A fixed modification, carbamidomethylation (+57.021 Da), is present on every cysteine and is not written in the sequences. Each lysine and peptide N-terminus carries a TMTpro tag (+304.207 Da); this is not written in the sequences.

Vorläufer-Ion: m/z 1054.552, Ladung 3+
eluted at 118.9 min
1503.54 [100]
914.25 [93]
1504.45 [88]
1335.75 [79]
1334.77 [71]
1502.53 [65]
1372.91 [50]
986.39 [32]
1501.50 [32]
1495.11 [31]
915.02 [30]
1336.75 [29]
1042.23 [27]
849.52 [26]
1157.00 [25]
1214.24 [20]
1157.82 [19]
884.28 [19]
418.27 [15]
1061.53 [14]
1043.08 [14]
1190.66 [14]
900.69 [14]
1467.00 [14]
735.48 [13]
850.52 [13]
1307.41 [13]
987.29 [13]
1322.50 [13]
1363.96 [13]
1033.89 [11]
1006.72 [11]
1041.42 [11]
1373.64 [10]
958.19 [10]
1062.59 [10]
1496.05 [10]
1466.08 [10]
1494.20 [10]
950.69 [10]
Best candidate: ITSENPDEGFKPSSGTVQ[+0.9840]ELNFR (toss-up); else ITSENPDEGFKPSSGTVQELN[+0.9840]FR (long shot)
Observed mass: 3160.634 Da
Peaks accounted for for the leading candidate:
  418.27 b1 or y3-H2O
  735.48 b4
  849.52 b5
  850.52 b5+i
  914.25 b11^2
  958.19 y14^2
  986.39 y15^2
  1042.23 y16-H2O^2
  1061.53 b7
  1062.59 b7+i
  1157.00 y18^2
  1190.66 b8
  1214.24 y19^2
  1307.41 b19^2
  1322.50 y21^2
  1335.75 y12
  1336.75 y12+i
  1363.96 b20^2 or y22-H2O^2
  1372.91 y22^2
  1494.20 b22^2

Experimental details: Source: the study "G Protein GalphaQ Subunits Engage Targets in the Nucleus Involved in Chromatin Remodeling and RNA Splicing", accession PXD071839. The sample was sourced from Homo sapiens. Sample details: strain: HEK293A; material: cells; extract: streptavidin pulldown of biotinylated proteins; multiplexed conditions: Galphaq(Q209L)-TurboID, Galphaq(wild type)-TurboID, TurboID-CaaX control. Peptides were produced with trypsin as the protease. Acquisition details: instrument Orbitrap Fusion, fragmentation CID. Fragment m/z values are accurate only to about 0.5.